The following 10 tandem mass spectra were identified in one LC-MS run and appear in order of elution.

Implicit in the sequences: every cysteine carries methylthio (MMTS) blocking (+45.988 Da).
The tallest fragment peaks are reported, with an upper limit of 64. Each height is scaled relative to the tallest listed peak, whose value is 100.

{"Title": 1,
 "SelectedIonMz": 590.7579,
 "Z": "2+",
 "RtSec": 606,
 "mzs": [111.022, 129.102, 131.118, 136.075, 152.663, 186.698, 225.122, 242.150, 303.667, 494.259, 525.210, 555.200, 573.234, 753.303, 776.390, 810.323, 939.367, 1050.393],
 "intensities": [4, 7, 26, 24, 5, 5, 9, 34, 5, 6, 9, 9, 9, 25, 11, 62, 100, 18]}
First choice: LQEGPTSCSGR (probable)
Molecular formula: C45H77N15O18S2; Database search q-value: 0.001; Order taken from the database: L1-Q2, P5-T6, S7-R11
Interpreted peaks:
b2-NH3 225.122
b2 242.150
y10-H2O 2+ 525.210
y5 555.200
y7 753.303
y8 810.323
y9 939.367
y10-NH3 1050.393

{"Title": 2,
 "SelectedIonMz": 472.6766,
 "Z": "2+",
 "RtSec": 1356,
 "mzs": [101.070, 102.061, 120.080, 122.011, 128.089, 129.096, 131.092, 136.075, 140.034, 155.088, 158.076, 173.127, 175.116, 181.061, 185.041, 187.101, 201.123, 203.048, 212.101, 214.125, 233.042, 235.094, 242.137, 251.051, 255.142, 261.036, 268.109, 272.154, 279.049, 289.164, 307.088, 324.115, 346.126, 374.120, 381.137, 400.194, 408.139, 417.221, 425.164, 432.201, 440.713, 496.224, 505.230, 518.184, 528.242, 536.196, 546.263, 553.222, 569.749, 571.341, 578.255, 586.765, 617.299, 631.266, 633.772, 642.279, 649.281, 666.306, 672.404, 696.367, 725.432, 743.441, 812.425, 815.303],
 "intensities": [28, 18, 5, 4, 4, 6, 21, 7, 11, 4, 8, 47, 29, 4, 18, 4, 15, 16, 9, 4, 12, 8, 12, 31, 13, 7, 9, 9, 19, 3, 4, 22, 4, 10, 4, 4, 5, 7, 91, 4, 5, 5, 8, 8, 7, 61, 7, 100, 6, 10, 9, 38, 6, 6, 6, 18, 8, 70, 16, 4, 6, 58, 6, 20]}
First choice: ECLQTCR (secure)
Molecular formula: C34H61N11O12S4; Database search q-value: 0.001; Order taken from the database: none
Interpreted peaks:
imm(Q) 101.070
y1 175.116
a2 251.051
b2-H2O 261.036
y4-H2O 2+ 268.109
b2 279.049
y2-NH3 307.088
y2 324.115
b3-H2O 374.120
y3-NH3 408.139
y3 425.164
y4-NH3 536.196
y4 553.222
y5-NH3 649.281
y5 666.306
y6 815.303

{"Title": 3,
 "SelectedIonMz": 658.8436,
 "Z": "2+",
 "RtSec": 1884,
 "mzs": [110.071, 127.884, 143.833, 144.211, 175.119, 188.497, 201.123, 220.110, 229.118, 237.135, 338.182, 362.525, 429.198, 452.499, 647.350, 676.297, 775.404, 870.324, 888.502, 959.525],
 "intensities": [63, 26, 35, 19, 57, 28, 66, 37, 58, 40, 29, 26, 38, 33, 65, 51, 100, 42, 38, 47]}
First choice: DLEALQSSGLQR (secure)
Molecular formula: C54H93N17O21; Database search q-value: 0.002; Order taken from the database: D1-L2, S7-Q11
Interpreted peaks:
y1 175.119
a2 201.123
b2 229.118
b4 429.198
y6 647.350
y7 775.404
y8 888.502
y9 959.525

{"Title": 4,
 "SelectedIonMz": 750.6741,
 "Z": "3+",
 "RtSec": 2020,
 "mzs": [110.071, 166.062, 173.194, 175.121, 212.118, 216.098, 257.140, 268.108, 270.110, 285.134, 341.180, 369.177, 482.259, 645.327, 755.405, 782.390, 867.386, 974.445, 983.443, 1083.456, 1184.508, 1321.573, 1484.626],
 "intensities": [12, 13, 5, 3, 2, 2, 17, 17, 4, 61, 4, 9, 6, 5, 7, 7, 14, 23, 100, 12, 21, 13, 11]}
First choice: FHPGDVIYHTTDGTGGCISAR (probable)
Molecular formula: C96H144N28O31S2; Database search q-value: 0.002; Order taken from the database: F1-H2, P3-I7, T11-D12, G13-A20
Interpreted peaks:
imm(H) 110.071
y1 175.121
int. GTG 216.098
a2 257.140
int. PGD 270.110
b2 285.134
int. PGDV 369.177
int. PGDVI 482.259
int. PGDVIY 645.327
y9 867.386
y19-H2O 2+ 974.445
y19 2+ 983.443
y11 1083.456
y12 1184.508
y13 1321.573
y14 1484.626

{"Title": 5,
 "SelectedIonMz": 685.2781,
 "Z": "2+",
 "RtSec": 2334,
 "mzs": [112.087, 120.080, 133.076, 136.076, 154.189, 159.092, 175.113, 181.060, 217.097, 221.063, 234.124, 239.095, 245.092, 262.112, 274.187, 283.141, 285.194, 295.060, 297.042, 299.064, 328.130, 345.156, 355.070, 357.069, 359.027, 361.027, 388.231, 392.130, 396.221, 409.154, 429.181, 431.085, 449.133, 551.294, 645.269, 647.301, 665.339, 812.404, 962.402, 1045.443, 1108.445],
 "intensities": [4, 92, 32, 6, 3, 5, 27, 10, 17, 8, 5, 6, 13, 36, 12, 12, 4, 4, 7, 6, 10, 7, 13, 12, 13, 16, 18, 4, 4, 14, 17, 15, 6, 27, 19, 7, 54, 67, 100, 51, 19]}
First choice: FNM[Oxidation]CFNYNVR (secure)
Molecular formula: C59H84N16O16S3; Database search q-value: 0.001; Order taken from the database: F1-N2, V9-R10
Interpreted peaks:
imm(R-NH3) 112.087
imm(F) 120.080
imm(Y) 136.076
a2 234.124
b2-NH3 245.092
y2 274.187
int. M[Oxidation]C 297.042
b3-CH4SO 345.156
y3 388.231
b3-NH3 392.130
b3 409.154
y4 551.294
y5 665.339
y6 812.404
y8 1108.445

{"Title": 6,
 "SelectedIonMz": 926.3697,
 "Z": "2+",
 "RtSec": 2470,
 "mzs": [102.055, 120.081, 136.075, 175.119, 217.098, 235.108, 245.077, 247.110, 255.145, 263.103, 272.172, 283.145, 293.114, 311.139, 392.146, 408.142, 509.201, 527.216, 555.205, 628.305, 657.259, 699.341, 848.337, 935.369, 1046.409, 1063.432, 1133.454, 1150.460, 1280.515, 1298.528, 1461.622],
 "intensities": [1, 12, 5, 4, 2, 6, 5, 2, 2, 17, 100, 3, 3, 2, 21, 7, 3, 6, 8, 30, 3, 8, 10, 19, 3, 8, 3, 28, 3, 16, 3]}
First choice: FDEYFSQSCAPGSDPR (secure)
Molecular formula: C79H110N20O28S2; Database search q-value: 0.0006; Order taken from the database: F1-D2, P11-D14
Interpreted peaks:
imm(E) 102.055
imm(F) 120.081
imm(Y) 136.075
y1 175.119
a2 235.108
int. DE 245.077
y2-NH3 255.145
b2 263.103
y2 272.172
int. YF-CO 283.145
int. EY 293.114
int. YF 311.139
b3 392.146
int. DEY 408.142
a4 527.216
b4 555.205
y6 628.305
y7 699.341
y8 848.337
y9 935.369
y10-NH3 1046.409
y10 1063.432
y11 1150.460

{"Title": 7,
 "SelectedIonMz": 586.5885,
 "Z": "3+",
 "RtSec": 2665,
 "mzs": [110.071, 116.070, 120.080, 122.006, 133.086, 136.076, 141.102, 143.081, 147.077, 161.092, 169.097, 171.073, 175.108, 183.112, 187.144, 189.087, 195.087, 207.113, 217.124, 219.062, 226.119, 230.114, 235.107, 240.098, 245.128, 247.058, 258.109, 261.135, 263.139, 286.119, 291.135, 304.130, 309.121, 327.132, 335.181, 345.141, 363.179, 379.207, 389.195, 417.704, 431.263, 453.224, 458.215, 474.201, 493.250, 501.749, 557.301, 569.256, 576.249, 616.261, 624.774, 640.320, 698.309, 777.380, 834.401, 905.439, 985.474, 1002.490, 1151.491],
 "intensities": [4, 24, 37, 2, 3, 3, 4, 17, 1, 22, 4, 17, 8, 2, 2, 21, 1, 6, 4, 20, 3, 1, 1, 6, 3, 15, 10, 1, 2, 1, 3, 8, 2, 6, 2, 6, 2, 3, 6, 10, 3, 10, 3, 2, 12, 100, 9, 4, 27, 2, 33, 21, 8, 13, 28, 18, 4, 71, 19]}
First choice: STSSFPCPAGHFNGFR (secure)
Molecular formula: C77H108N22O22S2; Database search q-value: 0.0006; Order taken from the database: S1-T2, G14-R16
Interpreted peaks:
imm(H) 110.071
imm(F) 120.080
int. PA-CO 141.102
a2 161.092
int. PA 169.097
b2 189.087
int. GH 195.087
int. SF-CO 207.113
int. PC-CO 219.062
int. PAG 226.119
int. SF 235.107
int. FP 245.128
int. PC 247.058
b3-H2O 258.109
b4-H2O 345.141
int. PAGH 363.179
y3 379.207
y6 2+ 389.195
y7 2+ 417.704
y8 2+ 453.224
y4 493.250
y9 2+ 501.749
y10 2+ 576.249
y11-NH3 2+ 616.261
y11 2+ 624.774
y5 640.320
y12 2+ 698.309
y6 777.380
y7 834.401
y8 905.439
y9-NH3 985.474
y9 1002.490
y10 1151.491

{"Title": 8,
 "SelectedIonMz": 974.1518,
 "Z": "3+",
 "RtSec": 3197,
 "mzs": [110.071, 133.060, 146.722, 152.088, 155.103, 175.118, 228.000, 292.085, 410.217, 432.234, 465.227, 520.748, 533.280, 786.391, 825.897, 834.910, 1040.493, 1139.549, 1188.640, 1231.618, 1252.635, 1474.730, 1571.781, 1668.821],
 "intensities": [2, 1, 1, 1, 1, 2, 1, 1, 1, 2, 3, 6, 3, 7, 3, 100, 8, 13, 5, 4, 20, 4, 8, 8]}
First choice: LQIHSM[Oxidation]ADQVLPPGWQEEQAITWAR (probable)
Molecular formula: C130H198N36O39S; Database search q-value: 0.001; Order taken from the database: L1-Q9, G14-W15, Q16-I21, W23-A24
Interpreted peaks:
imm(H) 110.071
y1 175.118
y3 432.234
b9 2+ 520.748
y4 533.280
y13 2+ 786.391
y14-H2O 2+ 825.897
y14 2+ 834.910
b9 1040.493
b10 1139.549
b11-CH4SO 1188.640
y10 1231.618
b11 1252.635
y12 1474.730
y13 1571.781
y14 1668.821

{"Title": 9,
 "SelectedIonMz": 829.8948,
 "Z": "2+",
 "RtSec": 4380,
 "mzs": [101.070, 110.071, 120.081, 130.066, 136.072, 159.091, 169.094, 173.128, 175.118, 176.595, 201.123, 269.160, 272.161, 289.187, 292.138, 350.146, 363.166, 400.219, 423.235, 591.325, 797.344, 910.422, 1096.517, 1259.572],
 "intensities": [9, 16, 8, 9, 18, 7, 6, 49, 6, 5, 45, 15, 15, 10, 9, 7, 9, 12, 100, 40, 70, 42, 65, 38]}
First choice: SIAQYWLGCPAPGHL (secure)
Molecular formula: C76H111N19O19S2; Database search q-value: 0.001; Order taken from the database: S1-I2, G8-C9, P10-A11, P12-G13, H14-L15
Interpreted peaks:
imm(Q) 101.070
imm(H) 110.071
imm(W) 159.091
a2 173.128
b2 201.123
y2 269.160
b3 272.161
int. AQY 363.166
b4 400.219
y4 423.235
y6 591.325
y8 797.344
y9 910.422
y10 1096.517
y11 1259.572

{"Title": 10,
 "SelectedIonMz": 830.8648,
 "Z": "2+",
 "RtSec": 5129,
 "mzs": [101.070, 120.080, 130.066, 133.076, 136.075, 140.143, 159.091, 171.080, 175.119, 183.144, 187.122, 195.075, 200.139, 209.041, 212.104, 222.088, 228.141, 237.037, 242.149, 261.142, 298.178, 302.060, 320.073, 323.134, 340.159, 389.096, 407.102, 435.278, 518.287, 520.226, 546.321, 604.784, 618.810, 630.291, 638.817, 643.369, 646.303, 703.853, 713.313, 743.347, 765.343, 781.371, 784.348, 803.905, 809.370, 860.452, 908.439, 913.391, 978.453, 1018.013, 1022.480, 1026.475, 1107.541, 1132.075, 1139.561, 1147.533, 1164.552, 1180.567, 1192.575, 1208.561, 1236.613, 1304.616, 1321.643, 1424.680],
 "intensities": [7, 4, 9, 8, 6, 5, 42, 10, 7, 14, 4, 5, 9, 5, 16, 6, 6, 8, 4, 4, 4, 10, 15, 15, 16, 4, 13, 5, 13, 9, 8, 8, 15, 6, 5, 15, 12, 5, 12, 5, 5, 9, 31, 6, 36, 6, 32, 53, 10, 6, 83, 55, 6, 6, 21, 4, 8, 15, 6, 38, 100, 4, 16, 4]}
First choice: CSTSPLLEACEFLR (secure)
Molecular formula: C69H113N17O22S4; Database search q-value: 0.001; Order taken from the database: C1-S2, T3-S4, C10-L13
Interpreted peaks:
imm(F) 120.080
y1 175.119
a2 209.041
b2 237.037
int. SPL 298.178
b3-H2O 320.073
b4-H2O 407.102
y10 2+ 618.810
y5 713.313
y6 784.348
y7 913.391
y8 1026.475
y9 1139.561
y10 1236.613
y12 1424.680

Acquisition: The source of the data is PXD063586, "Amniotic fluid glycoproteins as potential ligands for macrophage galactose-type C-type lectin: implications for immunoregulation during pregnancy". The sample originates from Homo sapiens. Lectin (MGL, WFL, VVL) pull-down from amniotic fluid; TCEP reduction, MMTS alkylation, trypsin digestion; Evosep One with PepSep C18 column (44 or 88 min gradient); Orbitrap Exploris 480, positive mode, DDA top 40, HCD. Peptides were generated by digestion with trypsin. For these measurements the instrument was Orbitrap Exploris 480.